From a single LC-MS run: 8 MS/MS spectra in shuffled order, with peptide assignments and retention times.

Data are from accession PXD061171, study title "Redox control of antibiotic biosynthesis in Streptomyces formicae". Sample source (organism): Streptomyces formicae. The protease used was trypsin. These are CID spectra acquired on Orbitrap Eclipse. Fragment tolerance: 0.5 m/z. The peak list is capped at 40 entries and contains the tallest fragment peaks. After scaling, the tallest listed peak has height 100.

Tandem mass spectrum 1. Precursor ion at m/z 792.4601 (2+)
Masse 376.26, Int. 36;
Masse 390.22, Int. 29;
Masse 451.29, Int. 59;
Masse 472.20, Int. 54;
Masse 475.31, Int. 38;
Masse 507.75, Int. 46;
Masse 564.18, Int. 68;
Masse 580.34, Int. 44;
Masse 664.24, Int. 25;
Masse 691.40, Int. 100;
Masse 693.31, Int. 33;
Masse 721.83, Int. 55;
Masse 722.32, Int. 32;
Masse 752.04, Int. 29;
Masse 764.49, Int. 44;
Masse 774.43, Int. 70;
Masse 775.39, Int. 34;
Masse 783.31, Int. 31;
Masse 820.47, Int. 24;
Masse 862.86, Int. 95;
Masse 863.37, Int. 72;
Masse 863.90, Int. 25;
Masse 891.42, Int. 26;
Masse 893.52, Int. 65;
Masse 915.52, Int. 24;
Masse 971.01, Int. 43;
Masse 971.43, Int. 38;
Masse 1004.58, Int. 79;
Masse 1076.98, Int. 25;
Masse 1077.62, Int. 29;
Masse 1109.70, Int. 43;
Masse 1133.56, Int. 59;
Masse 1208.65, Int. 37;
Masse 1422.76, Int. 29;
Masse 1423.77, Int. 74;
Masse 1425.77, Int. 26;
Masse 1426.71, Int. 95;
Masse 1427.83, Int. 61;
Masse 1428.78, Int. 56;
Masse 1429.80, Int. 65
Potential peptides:
1. (tmtpro)-AVTDEAIEK(tmtpro) - firm, 99%
Fragment matches: 376.26: b1, 451.29: y1, 475.31: b2, 580.34: y2, 691.40: b4, 693.31: y3, 764.49: y4, 783.31: parent-18^2+, 820.47: b5, 891.42: b6, 893.52: y5, 1004.58: b7, 1109.70: y7, 1133.56: b8, 1208.65: y8
Recorded at 55.7 min

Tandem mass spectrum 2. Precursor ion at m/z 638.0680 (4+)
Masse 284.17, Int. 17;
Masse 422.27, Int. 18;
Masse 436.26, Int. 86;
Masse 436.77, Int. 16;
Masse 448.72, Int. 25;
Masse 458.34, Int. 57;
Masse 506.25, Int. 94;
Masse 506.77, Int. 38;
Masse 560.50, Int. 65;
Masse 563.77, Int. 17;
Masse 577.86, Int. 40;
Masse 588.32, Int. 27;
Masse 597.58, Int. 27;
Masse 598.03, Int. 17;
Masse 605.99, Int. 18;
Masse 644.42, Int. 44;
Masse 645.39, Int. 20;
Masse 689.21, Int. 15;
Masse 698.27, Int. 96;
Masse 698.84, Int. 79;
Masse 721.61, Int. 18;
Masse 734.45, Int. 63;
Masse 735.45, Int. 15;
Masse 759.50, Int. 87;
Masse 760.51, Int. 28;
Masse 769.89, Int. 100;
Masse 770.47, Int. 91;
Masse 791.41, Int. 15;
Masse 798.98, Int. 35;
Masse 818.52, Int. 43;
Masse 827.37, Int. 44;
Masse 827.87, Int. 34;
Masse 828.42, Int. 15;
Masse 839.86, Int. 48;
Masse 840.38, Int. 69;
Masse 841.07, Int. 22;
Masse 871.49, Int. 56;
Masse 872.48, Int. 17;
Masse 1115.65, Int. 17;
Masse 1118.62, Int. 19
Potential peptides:
1. (tmtpro)-GVSGEHPWPTADDHDWALVR - firm, 99%
Fragment matches: 436.26: b6^2+, 448.72: y7^2+, 458.34: y4, 506.25: y8^2+, 560.50: y14^3+, 563.77: y9^2+, 577.86: b8^2+, 588.32: b4-17, 598.03: b14^3+, 605.99: y15^3+, 644.42: y5, 645.39: y5 iso1, 698.84: y12^2+, 734.45: b5, 735.45: b5 iso1, 759.50: y6, 760.51: y6 iso1, 769.89: b12^2+, 791.41: y13^2+, 818.52: b13-18^2+, 827.37: b13^2+, 840.38: y14^2+, 871.49: b6, 872.48: b6 iso1
Recorded at 71.0 min

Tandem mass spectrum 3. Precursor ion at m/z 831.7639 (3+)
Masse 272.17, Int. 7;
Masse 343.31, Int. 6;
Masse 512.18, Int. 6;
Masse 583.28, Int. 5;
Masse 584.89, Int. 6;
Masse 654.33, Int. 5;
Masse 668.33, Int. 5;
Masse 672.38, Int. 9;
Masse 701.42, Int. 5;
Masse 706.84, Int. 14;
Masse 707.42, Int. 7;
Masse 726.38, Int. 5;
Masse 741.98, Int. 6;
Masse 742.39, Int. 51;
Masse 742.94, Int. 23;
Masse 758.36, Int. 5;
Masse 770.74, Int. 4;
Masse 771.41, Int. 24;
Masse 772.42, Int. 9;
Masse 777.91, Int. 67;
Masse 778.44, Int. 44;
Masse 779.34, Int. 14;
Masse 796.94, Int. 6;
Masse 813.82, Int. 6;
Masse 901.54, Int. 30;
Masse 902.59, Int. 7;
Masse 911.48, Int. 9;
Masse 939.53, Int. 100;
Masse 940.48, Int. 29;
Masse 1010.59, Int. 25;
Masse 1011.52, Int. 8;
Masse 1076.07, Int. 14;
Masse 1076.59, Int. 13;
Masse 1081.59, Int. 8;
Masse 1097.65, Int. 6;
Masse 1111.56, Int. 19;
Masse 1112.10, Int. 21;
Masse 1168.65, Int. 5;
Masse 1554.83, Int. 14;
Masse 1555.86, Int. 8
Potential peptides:
1. (tmtpro)-AEPVAEPVADEAAPAVEEAAPR - firm, 99%
Fragment matches: 272.17: y2, 343.31: y3, 584.89: b9^2+, 672.38: y6, 701.42: b4, 706.84: b11^2+, 742.39: b12^2+, 771.41: y7, 777.91: b13^2+, 796.94: y16^2+, 901.54: b6, 911.48: b16^2+, 939.53: y9, 940.48: y9 iso1, 1010.59: y10, 1011.52: y10 iso1, 1076.07: b19^2+, 1081.59: y11, 1097.65: b8, 1111.56: b20^2+, 1168.65: b9, 1554.83: b13, 1555.86: b13 iso1
Recorded at 66.3 min

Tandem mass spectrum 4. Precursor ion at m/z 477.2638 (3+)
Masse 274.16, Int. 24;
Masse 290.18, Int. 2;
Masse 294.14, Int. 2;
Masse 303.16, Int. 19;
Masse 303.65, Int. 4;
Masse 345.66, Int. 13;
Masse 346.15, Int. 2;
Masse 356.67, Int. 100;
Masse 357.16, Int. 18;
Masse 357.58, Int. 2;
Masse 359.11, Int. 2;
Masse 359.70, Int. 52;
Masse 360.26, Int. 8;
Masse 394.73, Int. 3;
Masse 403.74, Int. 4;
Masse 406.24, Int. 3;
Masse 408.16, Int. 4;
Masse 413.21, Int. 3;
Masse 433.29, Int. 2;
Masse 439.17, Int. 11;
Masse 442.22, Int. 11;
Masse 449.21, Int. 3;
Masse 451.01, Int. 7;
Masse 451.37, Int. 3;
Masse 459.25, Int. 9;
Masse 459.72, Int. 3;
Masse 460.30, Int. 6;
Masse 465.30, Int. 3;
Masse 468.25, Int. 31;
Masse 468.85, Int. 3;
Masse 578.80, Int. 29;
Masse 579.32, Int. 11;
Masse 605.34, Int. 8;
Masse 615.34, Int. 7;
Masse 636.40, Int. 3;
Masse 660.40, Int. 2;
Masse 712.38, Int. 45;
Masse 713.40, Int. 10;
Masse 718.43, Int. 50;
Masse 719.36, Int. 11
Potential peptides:
1. (tmtpro)-HYLPPEDVR - firm, 99%
Fragment matches: 274.16: y2, 303.16: b2^2+, 356.67: y6^2+, 359.70: b3^2+, 408.16: b4^2+, 413.21: y7^2+, 442.22: b1, 578.80: b7^2+, 605.34: b2, 615.34: y5, 712.38: y6, 713.40: y6 iso1, 718.43: b3, 719.36: b3 iso1
Recorded at 51.6 min

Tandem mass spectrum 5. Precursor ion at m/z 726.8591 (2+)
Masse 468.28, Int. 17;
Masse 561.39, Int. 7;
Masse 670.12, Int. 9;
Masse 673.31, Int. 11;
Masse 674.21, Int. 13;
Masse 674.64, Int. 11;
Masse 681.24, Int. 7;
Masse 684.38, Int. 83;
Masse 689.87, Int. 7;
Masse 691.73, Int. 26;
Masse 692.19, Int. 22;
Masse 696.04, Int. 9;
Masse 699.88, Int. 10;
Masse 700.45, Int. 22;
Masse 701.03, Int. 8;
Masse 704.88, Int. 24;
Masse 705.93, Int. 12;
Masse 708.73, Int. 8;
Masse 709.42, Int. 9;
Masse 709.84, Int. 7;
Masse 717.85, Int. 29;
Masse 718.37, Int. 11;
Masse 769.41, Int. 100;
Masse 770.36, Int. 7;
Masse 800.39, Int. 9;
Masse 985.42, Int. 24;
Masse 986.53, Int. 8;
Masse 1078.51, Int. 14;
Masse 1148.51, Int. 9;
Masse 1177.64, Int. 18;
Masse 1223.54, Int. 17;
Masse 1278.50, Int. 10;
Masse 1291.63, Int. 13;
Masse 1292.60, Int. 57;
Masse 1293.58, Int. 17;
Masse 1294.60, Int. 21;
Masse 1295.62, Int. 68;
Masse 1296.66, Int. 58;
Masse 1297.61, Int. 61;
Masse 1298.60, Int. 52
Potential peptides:
1. (tmtpro)-YTDC(cam)SFVTR - firm, 99%
Fragment matches: 468.28: b1, 684.38: b3, 717.85: parent-18^2+, 769.41: y6, 770.36: y6 iso1, 985.42: y8, 986.53: y8 iso1, 1078.51: b6, 1177.64: b7, 1278.50: b8
Recorded at 57.2 min

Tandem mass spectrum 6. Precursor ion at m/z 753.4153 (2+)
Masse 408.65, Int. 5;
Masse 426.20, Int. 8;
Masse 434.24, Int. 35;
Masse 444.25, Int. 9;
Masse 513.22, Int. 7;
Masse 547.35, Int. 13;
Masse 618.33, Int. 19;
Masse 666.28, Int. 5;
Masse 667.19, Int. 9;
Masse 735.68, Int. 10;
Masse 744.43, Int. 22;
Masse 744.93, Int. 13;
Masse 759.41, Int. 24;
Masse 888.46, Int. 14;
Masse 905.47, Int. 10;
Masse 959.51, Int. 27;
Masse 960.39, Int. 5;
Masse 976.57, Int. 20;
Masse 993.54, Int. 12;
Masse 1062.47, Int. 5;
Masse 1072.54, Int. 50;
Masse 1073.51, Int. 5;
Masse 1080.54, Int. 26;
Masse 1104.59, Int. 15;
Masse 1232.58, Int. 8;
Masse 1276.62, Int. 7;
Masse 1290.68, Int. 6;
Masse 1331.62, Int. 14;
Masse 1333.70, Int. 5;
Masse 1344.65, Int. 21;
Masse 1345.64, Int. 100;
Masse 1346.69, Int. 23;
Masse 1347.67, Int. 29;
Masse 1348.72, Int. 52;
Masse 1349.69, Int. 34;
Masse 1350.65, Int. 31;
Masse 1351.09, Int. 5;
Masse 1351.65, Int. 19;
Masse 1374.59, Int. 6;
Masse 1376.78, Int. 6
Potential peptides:
1. (tmtpro)-ELAESAAQQVR - firm, 99%
Fragment matches: 434.24: b1, 513.22: y4-17, 547.35: b2, 618.33: b3, 744.43: parent-18^2+, 759.41: y7, 888.46: y8, 905.47: b6, 959.51: y9, 960.39: y9 iso1, 976.57: b7, 1072.54: y10, 1073.51: y10 iso1, 1104.59: b8, 1232.58: b9, 1331.62: b10
Recorded at 51.2 min

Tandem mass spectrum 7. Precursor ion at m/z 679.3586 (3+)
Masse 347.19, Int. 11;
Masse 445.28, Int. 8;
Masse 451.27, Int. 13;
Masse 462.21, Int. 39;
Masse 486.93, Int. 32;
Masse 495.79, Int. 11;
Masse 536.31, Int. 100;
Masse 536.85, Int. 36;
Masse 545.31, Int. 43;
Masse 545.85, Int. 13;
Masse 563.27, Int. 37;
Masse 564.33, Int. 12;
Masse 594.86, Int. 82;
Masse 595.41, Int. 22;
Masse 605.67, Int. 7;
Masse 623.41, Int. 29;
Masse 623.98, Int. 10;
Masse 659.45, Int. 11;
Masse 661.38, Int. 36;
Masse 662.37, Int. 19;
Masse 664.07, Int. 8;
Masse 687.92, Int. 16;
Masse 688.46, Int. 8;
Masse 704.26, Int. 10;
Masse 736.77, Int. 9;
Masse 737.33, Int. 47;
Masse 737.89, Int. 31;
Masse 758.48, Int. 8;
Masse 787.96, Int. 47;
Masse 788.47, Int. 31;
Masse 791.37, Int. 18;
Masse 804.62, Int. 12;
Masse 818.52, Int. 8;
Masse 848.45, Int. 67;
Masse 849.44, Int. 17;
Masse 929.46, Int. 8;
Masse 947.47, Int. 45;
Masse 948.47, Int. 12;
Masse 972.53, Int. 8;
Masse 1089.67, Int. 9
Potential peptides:
1. (tmtpro)-WDVIATVVGEVTDGDR - firm, 99%
Fragment matches: 347.19: y3, 462.21: y4, 495.79: b6^2+, 563.27: y5, 564.33: y5 iso1, 594.86: b8^2+, 623.41: b9^2+, 662.37: y6, 687.92: b10^2+, 737.33: b11^2+, 787.96: b12^2+, 791.37: y7, 818.52: b4, 848.45: y8, 849.44: y8 iso1, 929.46: y9-18, 947.47: y9, 948.47: y9 iso1, 972.53: b6-18, 1089.67: b7
Recorded at 111.4 min

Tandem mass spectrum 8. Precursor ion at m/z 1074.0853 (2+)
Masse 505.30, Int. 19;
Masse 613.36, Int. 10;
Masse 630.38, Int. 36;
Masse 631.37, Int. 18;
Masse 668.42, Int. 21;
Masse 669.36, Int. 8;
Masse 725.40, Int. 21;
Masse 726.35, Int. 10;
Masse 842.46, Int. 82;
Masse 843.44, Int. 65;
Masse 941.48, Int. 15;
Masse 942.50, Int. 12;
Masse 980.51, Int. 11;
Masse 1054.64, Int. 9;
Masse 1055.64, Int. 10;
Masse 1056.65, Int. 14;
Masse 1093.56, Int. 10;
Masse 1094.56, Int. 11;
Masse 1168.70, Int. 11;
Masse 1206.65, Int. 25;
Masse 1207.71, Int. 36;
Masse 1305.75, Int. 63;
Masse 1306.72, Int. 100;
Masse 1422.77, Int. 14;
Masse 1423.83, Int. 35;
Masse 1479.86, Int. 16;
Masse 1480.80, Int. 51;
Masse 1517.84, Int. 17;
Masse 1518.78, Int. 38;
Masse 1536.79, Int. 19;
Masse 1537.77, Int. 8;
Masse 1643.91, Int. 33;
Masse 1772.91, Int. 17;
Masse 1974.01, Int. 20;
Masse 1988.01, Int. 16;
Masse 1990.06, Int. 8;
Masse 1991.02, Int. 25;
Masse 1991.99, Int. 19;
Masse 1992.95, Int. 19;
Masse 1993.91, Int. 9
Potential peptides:
1. (tmtpro)-AEYGPGTLLVPDQLVDR - firm, 99%
Fragment matches: 505.30: b2, 613.36: y5-17, 630.38: y5, 631.37: y5 iso1, 668.42: b3, 669.36: b3 iso1, 725.40: b4, 726.35: b4 iso1, 842.46: y7, 941.48: y8, 980.51: b7, 1054.64: y9, 1093.56: b8, 1206.65: b9, 1305.75: b10, 1422.77: y13, 1479.86: y14, 1517.84: b12
Recorded at 86.8 min